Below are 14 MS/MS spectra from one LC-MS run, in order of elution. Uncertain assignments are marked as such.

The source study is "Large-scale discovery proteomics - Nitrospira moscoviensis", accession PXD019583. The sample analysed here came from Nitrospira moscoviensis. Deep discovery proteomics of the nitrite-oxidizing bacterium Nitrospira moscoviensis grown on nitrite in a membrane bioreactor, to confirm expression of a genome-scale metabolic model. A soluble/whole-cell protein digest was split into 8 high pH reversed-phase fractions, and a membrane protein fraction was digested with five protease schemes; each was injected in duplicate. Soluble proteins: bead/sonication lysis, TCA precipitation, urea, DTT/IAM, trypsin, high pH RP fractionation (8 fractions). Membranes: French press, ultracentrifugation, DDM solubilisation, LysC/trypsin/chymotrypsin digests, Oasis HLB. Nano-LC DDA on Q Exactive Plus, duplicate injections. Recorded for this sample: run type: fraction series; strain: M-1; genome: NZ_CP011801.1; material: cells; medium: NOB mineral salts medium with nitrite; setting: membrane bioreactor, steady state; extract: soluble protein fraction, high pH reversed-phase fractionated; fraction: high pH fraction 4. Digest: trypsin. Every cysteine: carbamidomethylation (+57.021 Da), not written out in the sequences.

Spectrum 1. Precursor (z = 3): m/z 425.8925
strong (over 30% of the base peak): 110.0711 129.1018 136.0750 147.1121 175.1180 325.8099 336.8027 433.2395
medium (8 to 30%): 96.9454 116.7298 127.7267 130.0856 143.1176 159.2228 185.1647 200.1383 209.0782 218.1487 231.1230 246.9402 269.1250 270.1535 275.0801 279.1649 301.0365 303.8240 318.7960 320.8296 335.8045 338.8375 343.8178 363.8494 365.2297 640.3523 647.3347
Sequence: KHVTYDVGGTAK
How sure: fairly high
Lower-ranked matches: none close
Cleavages seen: 5 of 11 | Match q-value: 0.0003
Explained peaks: 147.1121 = y1 | 218.1487 = y2 | 433.2395 = y5 | 647.3347 = y7 | 365.2297 = b3 | 129.1018 = y1-H2O | 130.0856 = y1-NH3 | 200.1383 = y2-H2O | 110.0711 = Imm-H | 136.0750 = Imm-Y

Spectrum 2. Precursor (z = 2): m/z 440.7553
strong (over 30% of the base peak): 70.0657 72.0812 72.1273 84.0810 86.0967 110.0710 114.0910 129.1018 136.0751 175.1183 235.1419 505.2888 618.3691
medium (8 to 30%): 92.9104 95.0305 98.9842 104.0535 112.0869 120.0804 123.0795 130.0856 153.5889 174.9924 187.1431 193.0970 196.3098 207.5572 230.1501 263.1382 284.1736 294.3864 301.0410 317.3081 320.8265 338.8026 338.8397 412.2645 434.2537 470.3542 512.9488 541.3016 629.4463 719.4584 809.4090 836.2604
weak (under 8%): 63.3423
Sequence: VYIAMKR
How sure: fairly high
Lower-ranked matches: none close
Cleavages seen: 4 of 6 | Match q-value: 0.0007
Explained peaks: 175.1183 = y1 | 434.2537 = y3 | 505.2888 = y4 | 618.3691 = y5 | 263.1382 = b2 | 235.1419 = a2 | 72.0812 = Imm-V | 84.0810 = Imm-K-NH3 | 86.0967 = Imm-L/I | 104.0535 = Imm-M | 112.0869 = Imm-R-NH3 | 136.0751 = Imm-Y

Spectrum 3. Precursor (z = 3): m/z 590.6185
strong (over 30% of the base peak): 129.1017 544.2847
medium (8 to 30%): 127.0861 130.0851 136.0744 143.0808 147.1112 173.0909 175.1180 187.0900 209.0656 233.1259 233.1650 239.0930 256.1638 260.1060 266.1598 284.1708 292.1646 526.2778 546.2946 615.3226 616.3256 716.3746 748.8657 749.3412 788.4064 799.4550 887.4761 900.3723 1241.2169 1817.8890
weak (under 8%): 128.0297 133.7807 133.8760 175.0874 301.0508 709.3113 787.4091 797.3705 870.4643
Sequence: AAMMQEHTAAALPYHK
How sure: fairly high
Lower-ranked matches: none close
Cleavages seen: 6 of 15 | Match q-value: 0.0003
Explained peaks: 147.1112 = y1 | 284.1708 = y2 | 544.2847 = y4 | 748.8657 = y13^2+ | 143.0808 = b2 | 900.3723 = b8 | 129.1017 = y1-H2O | 130.0851 = y1-NH3 | 266.1598 = y2-H2O | 526.2778 = y4-H2O | 256.1638 = int. AAL | 136.0744 = Imm-Y

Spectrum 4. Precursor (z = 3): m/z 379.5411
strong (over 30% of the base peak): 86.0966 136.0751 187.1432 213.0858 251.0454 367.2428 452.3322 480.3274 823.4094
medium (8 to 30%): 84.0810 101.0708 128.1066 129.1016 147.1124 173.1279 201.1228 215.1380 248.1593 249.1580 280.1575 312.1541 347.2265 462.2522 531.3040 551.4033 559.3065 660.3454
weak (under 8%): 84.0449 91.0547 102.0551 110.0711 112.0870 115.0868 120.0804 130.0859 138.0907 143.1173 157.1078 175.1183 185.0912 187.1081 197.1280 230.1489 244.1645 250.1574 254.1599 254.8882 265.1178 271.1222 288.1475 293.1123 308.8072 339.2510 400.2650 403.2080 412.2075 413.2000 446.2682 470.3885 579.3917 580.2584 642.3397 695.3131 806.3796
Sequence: VTLYEMRPK
How sure: high
Lower-ranked matches: none close
Cleavages seen: 7 of 8 | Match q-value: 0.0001
Explained peaks: 147.1124 = y1 | 244.1645 = y2 | 400.2650 = y3 | 531.3040 = y4 | 660.3454 = y5 | 823.4094 = y6 | 412.2075 = y6^2+ | 201.1228 = b2 | 129.1016 = y1-H2O | 130.0859 = y1-NH3 | 642.3397 = y5-H2O | 806.3796 = y6-NH3 | 403.2080 = y6-H2O^2+ | 173.1279 = a2 | 84.0449 = Imm-E-H2O | 84.0810 = Imm-K-NH3 | 86.0966 = Imm-L/I | 102.0551 = Imm-E | 112.0870 = Imm-R-NH3 | 136.0751 = Imm-Y
Probable second peptide in the scan: RPIIVPDVTK (3+), giving 248.1593 = y2 | 254.1599 = b2 | 347.2265 = y3 | 367.2428 = b3 | 462.2522 = y4 | 480.3274 = b4 | 559.3065 = y5 | 579.3917 = b5

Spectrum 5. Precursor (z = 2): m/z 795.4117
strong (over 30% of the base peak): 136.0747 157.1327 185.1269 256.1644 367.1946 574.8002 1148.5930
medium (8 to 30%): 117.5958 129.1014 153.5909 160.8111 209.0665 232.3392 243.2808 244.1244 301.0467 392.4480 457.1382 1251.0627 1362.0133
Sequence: ALAADPGNKEYLATR
How sure: low
Lower-ranked matches: none close
Explained peaks: 1148.5930 = y10 | 574.8002 = y10^2+ | 185.1269 = b2 | 256.1644 = b3 | 157.1327 = a2 | 136.0747 = Imm-Y

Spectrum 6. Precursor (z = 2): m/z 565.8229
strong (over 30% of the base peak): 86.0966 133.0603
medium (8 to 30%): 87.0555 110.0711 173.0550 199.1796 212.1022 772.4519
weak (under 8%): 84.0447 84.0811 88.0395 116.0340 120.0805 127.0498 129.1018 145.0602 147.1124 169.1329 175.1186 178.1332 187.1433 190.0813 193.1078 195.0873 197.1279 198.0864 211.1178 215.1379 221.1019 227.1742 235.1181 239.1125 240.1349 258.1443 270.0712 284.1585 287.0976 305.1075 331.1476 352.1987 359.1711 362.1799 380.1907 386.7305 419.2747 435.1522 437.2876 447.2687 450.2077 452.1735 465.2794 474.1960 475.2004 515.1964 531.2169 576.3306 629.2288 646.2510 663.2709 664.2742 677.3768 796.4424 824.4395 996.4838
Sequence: GSLTPVSLQTK
How sure: high
Lower-ranked matches: none close
Cleavages seen: 5 of 10 | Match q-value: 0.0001
Explained peaks: 147.1124 = y1 | 576.3306 = y5 | 772.4519 = y7 | 386.7305 = y7^2+ | 145.0602 = b2 | 258.1443 = b3 | 129.1018 = y1-H2O | 127.0498 = b2-H2O | 240.1349 = b3-H2O | 284.1585 = int. PVS | 84.0447 = Imm-Q-NH3 | 84.0811 = Imm-K-NH3 | 86.0966 = Imm-L/I

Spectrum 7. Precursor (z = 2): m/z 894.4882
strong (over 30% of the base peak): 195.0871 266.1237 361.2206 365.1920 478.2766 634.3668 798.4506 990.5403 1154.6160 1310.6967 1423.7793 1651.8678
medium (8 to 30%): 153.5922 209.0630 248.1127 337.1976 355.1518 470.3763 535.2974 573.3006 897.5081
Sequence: HGAVLGVQEVPKPDVSR
How sure: high
Lower-ranked matches: none close
Cleavages seen: 10 of 16 | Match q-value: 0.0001
Explained peaks: 361.2206 = y3 | 573.3006 = y5 | 798.4506 = y7 | 897.5081 = y8 | 1154.6160 = y10 | 1310.6967 = y12 | 1423.7793 = y13 | 195.0871 = b2 | 266.1237 = b3 | 365.1920 = b4 | 478.2766 = b5 | 535.2974 = b6 | 634.3668 = b7 | 990.5403 = b10 | 248.1127 = b3-H2O | 337.1976 = a4

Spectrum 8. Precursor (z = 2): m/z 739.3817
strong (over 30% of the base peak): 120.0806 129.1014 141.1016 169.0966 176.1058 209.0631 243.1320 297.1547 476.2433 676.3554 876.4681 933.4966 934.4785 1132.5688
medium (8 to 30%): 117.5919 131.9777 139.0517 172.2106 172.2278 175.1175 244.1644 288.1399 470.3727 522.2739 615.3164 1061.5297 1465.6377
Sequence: FTPAQGTVTVTAER
How sure: fairly high
Lower-ranked matches: none close
Cleavages seen: 7 of 13 | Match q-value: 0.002
Explained peaks: 175.1175 = y1 | 476.2433 = y4 | 676.3554 = y6 | 876.4681 = y8 | 933.4966 = y9 | 1132.5688 = y11 | 615.3164 = y12^2+ | 522.2739 = y10-H2O^2+ | 297.1547 = int. PAQ | 120.0806 = Imm-F

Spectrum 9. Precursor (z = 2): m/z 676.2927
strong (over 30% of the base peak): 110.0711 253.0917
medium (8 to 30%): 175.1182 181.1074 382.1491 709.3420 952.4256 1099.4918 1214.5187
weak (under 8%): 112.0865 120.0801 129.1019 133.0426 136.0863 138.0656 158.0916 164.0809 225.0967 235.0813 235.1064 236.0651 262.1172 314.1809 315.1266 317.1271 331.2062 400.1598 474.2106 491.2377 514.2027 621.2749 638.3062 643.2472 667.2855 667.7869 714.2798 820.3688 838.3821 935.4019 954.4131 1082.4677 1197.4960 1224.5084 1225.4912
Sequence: HDFNEAFCGVR
How sure: high
Lower-ranked matches: none close
Cleavages seen: 9 of 10 | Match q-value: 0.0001
Explained peaks: 175.1182 = y1 | 331.2062 = y3 | 491.2377 = y4 | 638.3062 = y5 | 709.3420 = y6 | 838.3821 = y7 | 952.4256 = y8 | 1099.4918 = y9 | 1214.5187 = y10 | 253.0917 = b2 | 400.1598 = b3 | 514.2027 = b4 | 643.2472 = b5 | 714.2798 = b6 | 158.0916 = y1-NH3 | 314.1809 = y3-NH3 | 474.2106 = y4-NH3 | 621.2749 = y5-NH3 | 820.3688 = y7-H2O | 935.4019 = y8-NH3 | 1082.4677 = y9-NH3 | 1197.4960 = y10-NH3 | 235.0813 = b2-H2O | 382.1491 = b3-H2O | 225.0967 = a2 | 667.2855 = prec-H2O^2+ | 262.1172 = int. FN | 315.1266 = int. NEA | 317.1271 = int. CGV | 110.0711 = Imm-H | 112.0865 = Imm-R-NH3 | 120.0801 = Imm-F | 133.0426 = Imm-C(cam) | 667.7869 = prec-H2O^2+ iso1

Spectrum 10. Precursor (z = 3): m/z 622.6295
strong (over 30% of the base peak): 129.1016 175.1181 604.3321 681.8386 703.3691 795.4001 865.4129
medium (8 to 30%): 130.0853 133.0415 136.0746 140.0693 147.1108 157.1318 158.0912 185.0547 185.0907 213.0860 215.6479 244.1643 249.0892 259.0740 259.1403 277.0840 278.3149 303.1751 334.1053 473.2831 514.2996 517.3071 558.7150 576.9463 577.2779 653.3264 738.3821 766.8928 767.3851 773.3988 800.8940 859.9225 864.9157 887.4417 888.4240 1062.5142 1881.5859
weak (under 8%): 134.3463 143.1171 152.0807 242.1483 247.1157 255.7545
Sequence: M[Oxidation]EGGLGSRPFDGEGLATR
How sure: high
Lower-ranked matches: none close
Cleavages seen: 10 of 17 | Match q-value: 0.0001
Explained peaks: 175.1181 = y1 | 517.3071 = y5 | 703.3691 = y7 | 1062.5142 = y10 | 653.3264 = y12^2+ | 681.8386 = y13^2+ | 738.3821 = y14^2+ | 766.8928 = y15^2+ | 795.4001 = y16^2+ | 859.9225 = y17^2+ | 277.0840 = b2 | 334.1053 = b3 | 158.0912 = y1-NH3 | 259.1403 = y2-NH3 | 213.0860 = b2-CH4SO | 259.0740 = b2-H2O | 249.0892 = a2 | 242.1483 = int. GLA

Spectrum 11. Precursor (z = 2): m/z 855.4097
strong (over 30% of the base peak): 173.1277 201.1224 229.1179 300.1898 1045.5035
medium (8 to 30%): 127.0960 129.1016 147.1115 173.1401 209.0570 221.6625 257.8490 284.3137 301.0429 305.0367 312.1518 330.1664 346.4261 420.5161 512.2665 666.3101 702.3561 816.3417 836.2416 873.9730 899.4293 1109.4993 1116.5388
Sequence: SIVETAPYM[Oxidation]HDGVFK
How sure: fairly high
Lower-ranked matches: none close
Cleavages seen: 5 of 14 | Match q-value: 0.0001
Explained peaks: 147.1115 = y1 | 702.3561 = y6 | 1109.4993 = y9 | 201.1224 = b2 | 300.1898 = b3 | 129.1016 = y1-H2O | 1045.5035 = y9-CH4SO | 1116.5388 = y10-CH4SO | 512.2665 = b5-H2O | 173.1277 = a2 | 229.1179 = int. VE | 312.1518 = int. VET-H2O | 330.1664 = int. VET

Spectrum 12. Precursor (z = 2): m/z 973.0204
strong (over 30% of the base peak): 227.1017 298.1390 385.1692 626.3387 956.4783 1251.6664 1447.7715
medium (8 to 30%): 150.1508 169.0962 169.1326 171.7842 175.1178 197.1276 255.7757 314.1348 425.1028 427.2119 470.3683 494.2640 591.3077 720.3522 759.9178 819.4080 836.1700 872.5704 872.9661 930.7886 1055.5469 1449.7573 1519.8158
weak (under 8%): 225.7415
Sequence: ISPEAPVPVVHVESESLR
How sure: high
Lower-ranked matches: none close
Cleavages seen: 10 of 17 | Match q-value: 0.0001
Explained peaks: 175.1178 = y1 | 591.3077 = y5 | 720.3522 = y6 | 819.4080 = y7 | 956.4783 = y8 | 1055.5469 = y9 | 1251.6664 = y11 | 626.3387 = y11^2+ | 1447.7715 = y13 | 759.9178 = y14^2+ | 872.9661 = y16^2+ | 427.2119 = b4 | 169.0962 = int. AP | 169.1326 = int. PV-CO | 197.1276 = int. PV | 227.1017 = int. PE | 298.1390 = int. PEA | 314.1348 = int. SPE | 385.1692 = int. SPEA | 494.2640 = int. PEAPV

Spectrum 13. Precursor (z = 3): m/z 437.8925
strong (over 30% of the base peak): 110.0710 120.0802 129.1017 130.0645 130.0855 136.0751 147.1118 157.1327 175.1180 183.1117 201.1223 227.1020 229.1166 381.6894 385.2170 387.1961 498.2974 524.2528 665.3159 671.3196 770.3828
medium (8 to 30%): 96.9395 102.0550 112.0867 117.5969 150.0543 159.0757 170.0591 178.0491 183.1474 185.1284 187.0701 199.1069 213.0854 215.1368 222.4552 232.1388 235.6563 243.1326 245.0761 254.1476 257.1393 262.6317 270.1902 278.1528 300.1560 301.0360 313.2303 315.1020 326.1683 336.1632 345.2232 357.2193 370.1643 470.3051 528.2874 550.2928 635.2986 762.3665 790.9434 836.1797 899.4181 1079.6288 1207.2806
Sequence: LDALEVFHPDR
How sure: high
Lower-ranked matches: none close
Cleavages seen: 8 of 10 | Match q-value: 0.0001
Explained peaks: 175.1180 = y1 | 387.1961 = y3 | 524.2528 = y4 | 262.6317 = y4^2+ | 671.3196 = y5 | 336.1632 = y5^2+ | 770.3828 = y6 | 899.4181 = y7 | 229.1166 = b2 | 300.1560 = b3 | 370.1643 = y3-NH3 | 201.1223 = a2 | 102.0550 = Imm-E | 110.0710 = Imm-H | 112.0867 = Imm-R-NH3 | 120.0802 = Imm-F

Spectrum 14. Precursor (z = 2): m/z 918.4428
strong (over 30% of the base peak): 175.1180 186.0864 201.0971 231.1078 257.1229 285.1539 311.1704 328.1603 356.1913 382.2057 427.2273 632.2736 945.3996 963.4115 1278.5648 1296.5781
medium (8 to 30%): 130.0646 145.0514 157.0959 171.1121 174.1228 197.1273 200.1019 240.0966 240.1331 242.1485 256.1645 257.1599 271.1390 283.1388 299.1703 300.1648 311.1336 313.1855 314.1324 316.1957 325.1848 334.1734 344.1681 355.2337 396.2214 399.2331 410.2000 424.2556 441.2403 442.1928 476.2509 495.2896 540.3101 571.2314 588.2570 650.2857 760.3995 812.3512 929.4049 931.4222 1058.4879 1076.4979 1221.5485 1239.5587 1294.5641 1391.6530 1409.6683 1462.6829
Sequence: QLAGGRCEVENQYRR
How sure: fairly high
Lower-ranked matches: none close
Cleavages seen: 4 of 14 | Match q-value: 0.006
Explained peaks: 175.1180 = y1 | 1409.6683 = y10 | 242.1485 = b2 | 313.1855 = b3 | 427.2273 = b5 | 1076.4979 = y8-NH3 | 1391.6530 = y10-H2O | 410.2000 = b5-NH3 | 399.2331 = a5